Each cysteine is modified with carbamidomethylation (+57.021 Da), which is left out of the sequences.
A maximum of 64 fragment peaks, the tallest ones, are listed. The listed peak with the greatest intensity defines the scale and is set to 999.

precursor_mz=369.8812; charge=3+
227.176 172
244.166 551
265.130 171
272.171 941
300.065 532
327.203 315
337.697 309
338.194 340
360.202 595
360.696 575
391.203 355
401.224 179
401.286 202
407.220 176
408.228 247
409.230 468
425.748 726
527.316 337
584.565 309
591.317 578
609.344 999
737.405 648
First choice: GSILQK[+72.0211]HPR
Match probability: 0.90
Monoisotopic mass: 1106.6196 Da; Error: +1.9 ppm; Explained intensity: 47%; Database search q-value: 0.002; Observed mass: 1106.622 Da; Stretches of unproven order: G1-I3, P8-R9
Explained peaks: 272.17 y2 | 409.23 y3 | 609.34 y4 | 737.41 y5 | 425.75 y6++ | 360.70 y5-NH3++ | 227.18 internal IL

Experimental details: Material from Homo sapiens was analysed. The study asks whether the sirtuins SIRT1 and SIRT3 remove lysine lactylation (Kla) and which proteins they target. Proteins from wild-type, SIRT1 knockout and SIRT3 knockout HepG2 cells were digested, and lactylated or acetylated peptides were enriched with pan-specific antibodies and quantified. Sample conditions: strain: HepG2; material: cells; health: hepatoblastoma; genotype: SIRT1 knockout; extract: lysine lactylation peptide enrichment (pan anti-Kla). The protein sample was treated with trypsin for digestion. MS2 spectra: HCD, acquired on Q Exactive HF.